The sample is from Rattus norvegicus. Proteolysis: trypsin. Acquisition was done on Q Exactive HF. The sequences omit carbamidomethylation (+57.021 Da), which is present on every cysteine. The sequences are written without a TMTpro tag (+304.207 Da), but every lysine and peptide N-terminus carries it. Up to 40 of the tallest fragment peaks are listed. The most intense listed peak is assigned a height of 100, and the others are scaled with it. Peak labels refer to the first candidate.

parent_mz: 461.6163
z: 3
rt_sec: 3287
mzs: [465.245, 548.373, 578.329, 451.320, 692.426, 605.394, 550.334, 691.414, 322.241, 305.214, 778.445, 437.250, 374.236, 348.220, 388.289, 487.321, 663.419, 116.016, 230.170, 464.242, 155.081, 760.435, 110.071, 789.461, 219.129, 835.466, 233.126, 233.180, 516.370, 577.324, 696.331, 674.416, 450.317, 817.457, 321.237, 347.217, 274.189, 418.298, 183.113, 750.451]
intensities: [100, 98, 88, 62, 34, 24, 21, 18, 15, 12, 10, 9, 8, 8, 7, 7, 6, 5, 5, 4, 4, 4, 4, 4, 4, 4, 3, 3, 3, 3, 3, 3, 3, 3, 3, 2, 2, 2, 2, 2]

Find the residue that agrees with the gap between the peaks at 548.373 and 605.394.
Gap 57.021: glycine (G), residue mass 57.021.

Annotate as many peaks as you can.
155.081 GP internal, 305.214 cleaved tag, 437.250 a1, 451.320 y1, 465.245 b1, 548.373 y2, 550.334 a2, 578.329 b2, 605.394 y3, 663.419 a3, 674.416 y4-H2O, 691.414 b3, 692.426 y4, 750.451 a4, 760.435 b4-H2O, 778.445 b4, 817.457 b5-H2O, 835.466 b5

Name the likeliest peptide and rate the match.
CLLSGPK
Probability correct: 99%